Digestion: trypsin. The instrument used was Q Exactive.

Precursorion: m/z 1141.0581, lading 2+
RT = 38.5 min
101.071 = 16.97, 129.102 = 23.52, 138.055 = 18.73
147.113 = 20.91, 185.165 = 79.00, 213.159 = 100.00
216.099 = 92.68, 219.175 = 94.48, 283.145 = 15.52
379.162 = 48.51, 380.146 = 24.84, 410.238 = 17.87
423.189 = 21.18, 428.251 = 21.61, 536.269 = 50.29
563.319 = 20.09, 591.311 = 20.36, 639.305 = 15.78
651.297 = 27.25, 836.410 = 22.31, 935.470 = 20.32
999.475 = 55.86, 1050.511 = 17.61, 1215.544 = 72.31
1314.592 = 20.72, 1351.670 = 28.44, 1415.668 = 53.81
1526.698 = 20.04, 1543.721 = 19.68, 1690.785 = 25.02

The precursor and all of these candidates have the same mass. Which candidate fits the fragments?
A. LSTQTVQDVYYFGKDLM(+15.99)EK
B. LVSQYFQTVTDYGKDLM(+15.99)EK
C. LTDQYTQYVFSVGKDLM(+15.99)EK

Select B (LVSQYFQTVTDYGKDLM(+15.99)EK).

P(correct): 0.99
Fragment assignments:
- 147.113: y1+ +K
- 423.189: y3+ +M(+15.99)E
- 536.269: y4+ +L
- 651.297: y5+ +D
- 836.410: y7+ +GK
- 999.475: y8+ +Y
- 1215.544: y10+ +TD
- 1314.592: y11+ +V
- 1415.668: y12+ +T
- 1543.721: y13+ +Q
- 1690.785: y14+ +F
- 213.159: b2+ +LV
- 428.251: b4+ +SQ
- 591.311: b5+ +Y
- 129.102: y1-H2O+
- 1050.511: y9-CH4SO+
- 1351.670: y12-CH4SO+
- 1526.698: y13-NH3+
- 410.238: b4-H2O+
- 185.165: a2+
- 563.319: a5+
- 216.099: SQ internal
- 380.146: TDY internal
- 101.071: Q immonium